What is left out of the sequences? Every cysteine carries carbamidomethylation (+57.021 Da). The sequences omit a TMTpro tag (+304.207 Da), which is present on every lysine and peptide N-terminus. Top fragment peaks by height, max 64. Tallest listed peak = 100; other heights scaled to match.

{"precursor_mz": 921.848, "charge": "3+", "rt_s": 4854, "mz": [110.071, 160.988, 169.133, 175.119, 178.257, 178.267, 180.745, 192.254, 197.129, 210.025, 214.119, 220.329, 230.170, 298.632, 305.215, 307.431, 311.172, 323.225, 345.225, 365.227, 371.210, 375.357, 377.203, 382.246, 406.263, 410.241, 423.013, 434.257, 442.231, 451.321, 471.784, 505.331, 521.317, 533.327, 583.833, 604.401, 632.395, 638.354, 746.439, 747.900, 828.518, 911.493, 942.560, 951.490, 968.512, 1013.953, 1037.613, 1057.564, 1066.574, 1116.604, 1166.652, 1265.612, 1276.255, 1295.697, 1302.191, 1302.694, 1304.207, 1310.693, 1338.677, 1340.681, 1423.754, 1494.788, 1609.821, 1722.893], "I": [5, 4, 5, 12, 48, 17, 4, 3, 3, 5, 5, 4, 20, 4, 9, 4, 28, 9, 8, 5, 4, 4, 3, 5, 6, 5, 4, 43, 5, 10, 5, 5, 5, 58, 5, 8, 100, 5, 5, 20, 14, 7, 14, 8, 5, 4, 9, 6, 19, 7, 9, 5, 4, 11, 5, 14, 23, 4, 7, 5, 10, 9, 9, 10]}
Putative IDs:
* EVVPVNVLDAQEEMKEVAR [secure]
Share of listed intensity explained: 64% | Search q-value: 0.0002 | Protein: Bifunctional glutamate/proline--tRNA ligase (Eprs1, Q8CGC7) | Position in protein: 514-532 | Species: Mus musculus | Measured neutral mass: 2762.522 Da | Order not fixed by the main ion series: P4-V5, M14-E16, V17-A18
Fragment annotation:
y1 +R: 175.119
y3 +VA: 345.225
y6 +MKE: 1037.613
y7 +E: 1166.652
y7 2+: 583.833
y8 +E: 1295.697
y9 +Q: 1423.754
y10 +A: 1494.788
y10 2+: 747.900
y11 +D: 1609.821
y12 +L: 1722.893
y13 2+ +V: 911.493
y14 2+ +N: 968.512
y16 2+ +PV: 1066.574
b1 +E: 434.257
b2 +V: 533.327
b3 +V: 632.395
b5 +PV: 828.518
b6 +N: 942.560
y16-H2O 2+: 1057.564
a1: 406.263
a2: 505.331
a3: 604.401
internal VP-CO: 169.133
internal VP: 197.129
internal VN: 214.119
internal PVN: 311.172
internal VPVN: 410.241
internal NVLD: 442.231
internal PVNVLD: 638.354
cleaved tag: 305.215

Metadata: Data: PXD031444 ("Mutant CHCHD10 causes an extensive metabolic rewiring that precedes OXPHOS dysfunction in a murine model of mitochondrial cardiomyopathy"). The sample was sourced from Mus musculus. Peptides were produced with trypsin as the protease. Measured on Orbitrap Fusion Lumos (HCD).